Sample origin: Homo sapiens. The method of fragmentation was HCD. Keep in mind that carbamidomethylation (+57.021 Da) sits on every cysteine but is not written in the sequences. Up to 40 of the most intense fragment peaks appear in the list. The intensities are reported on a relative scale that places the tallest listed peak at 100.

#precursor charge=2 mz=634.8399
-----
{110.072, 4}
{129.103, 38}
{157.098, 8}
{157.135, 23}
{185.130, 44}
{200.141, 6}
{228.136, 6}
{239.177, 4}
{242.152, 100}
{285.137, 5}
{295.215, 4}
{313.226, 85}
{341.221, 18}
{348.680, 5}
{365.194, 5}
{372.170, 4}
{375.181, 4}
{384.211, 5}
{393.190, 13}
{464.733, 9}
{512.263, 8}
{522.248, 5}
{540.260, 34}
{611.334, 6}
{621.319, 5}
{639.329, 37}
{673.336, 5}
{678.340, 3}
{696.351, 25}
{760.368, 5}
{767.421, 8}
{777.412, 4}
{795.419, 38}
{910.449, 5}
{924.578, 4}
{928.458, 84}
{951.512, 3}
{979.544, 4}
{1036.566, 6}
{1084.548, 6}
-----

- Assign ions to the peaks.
  y6 at 673.336 | y7 at 760.368 | y9 at 928.458 | y9++ at 464.733 | y11 at 1084.548 | b2 at 185.130 | b3 at 242.152 | b4 at 341.221 | b10 at 979.544 | b11 at 1036.566 | y9-H2O at 910.449 | a2 at 157.135 | a4 at 313.226 | int(GV-CO) at 129.103 | int(GV) at 157.098 | int(AGV) at 228.136 | int(HF) at 285.137 | int(SHF) at 372.170 | int(PASH) at 393.190 | int(PASHF) at 540.260 | int(PASHFV) at 639.329 | imm. H at 110.072

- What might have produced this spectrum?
  LAGVPASHFVGVD 99%

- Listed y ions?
  y6, y7, y9 and y11.